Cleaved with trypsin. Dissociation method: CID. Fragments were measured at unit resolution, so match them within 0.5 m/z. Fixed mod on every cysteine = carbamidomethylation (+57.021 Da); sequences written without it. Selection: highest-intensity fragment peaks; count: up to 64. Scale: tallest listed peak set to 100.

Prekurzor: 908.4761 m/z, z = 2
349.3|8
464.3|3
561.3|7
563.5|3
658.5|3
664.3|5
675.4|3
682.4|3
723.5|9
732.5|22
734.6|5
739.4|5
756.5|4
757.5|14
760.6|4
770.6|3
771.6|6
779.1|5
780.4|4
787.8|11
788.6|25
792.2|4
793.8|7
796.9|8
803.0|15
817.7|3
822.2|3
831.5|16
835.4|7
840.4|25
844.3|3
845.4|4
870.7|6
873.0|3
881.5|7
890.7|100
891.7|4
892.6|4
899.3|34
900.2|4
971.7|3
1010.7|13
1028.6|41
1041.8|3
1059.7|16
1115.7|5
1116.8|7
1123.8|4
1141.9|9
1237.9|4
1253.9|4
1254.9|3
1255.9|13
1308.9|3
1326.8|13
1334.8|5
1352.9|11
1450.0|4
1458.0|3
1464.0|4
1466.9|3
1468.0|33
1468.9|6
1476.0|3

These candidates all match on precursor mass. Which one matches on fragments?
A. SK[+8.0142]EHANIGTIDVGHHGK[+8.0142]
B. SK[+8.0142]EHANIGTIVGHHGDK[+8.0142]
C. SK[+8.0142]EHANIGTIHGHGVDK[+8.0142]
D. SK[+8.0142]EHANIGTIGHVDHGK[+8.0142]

D, peptide SK[+8.0142]EHANIGTIGHVDHGK[+8.0142]. Count of matched b and y ions: 21 for A, 20 for B, 19 for C and 26 for D.

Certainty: 98%
Annotation: {"y3": 349.3, "y4": 464.3, "b5": 561.3, "y5": 563.5, "b6-NH3": 658.5, "b6": 675.4, "y6-H2O": 682.4, "y14-H2O^2": 723.5, "y14^2": 732.5, "y7": 757.5, "a7": 760.6, "b7-H2O": 770.6, "b7-NH3": 771.6, "b7": 788.6, "y15^2": 796.9, "b15^2": 803.0, "b16^2": 831.5, "b8": 845.4, "y8": 870.7, "parent-H2O^2": 899.3, "y9": 971.7, "y10-H2O": 1010.7, "y10": 1028.6, "b10-H2O": 1041.8, "b10": 1059.7, "b11": 1116.8, "y11-H2O": 1123.8, "y11": 1141.9, "y12-H2O": 1237.9, "b12": 1253.9, "b12 13C": 1254.9, "y12": 1255.9, "y13-H2O": 1308.9, "y13": 1326.8, "b13-H2O": 1334.8, "b13": 1352.9, "b14-H2O": 1450.0, "y14": 1464.0, "b14": 1468.0, "b14 13C": 1468.9}